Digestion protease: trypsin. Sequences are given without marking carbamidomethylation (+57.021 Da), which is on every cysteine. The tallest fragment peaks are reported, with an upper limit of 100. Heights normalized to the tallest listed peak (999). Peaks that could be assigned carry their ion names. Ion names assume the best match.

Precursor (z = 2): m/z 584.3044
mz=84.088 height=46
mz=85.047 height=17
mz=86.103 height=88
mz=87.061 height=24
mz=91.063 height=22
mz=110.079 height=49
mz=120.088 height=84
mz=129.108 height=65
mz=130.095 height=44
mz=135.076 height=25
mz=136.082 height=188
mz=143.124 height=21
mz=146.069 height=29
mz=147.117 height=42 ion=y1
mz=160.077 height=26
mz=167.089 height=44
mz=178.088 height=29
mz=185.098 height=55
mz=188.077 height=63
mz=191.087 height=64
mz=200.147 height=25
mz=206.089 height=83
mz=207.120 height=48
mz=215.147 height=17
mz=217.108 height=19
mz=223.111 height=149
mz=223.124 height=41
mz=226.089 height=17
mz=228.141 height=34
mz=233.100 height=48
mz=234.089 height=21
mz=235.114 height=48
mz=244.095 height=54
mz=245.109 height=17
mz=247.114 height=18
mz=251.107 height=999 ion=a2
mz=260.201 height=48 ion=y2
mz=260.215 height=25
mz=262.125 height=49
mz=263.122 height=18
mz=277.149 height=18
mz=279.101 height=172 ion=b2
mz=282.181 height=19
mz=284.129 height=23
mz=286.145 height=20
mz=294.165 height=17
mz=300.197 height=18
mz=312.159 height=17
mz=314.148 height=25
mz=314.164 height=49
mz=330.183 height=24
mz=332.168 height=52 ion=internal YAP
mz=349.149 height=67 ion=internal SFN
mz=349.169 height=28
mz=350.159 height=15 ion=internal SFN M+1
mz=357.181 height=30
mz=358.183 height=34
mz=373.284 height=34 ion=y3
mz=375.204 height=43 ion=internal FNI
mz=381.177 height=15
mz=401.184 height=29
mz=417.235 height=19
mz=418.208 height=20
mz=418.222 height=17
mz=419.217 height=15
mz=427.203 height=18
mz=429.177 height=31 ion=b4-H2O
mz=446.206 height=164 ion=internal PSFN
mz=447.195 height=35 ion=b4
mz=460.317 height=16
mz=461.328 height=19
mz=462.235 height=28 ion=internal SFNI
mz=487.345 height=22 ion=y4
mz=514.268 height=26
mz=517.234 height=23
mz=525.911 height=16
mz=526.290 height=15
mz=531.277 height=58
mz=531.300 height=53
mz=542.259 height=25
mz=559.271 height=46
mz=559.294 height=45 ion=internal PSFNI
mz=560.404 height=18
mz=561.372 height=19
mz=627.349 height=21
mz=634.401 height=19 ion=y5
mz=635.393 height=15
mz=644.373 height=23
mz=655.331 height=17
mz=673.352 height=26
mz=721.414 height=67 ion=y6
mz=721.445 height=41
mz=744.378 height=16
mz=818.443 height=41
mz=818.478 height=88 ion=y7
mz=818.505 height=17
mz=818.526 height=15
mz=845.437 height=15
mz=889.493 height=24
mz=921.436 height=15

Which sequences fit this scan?
* DYAPSFNILK | very strong, 99%

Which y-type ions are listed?
y1, y2, y3, y4, y5, y6 and y7.

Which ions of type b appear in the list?
b2 and b4.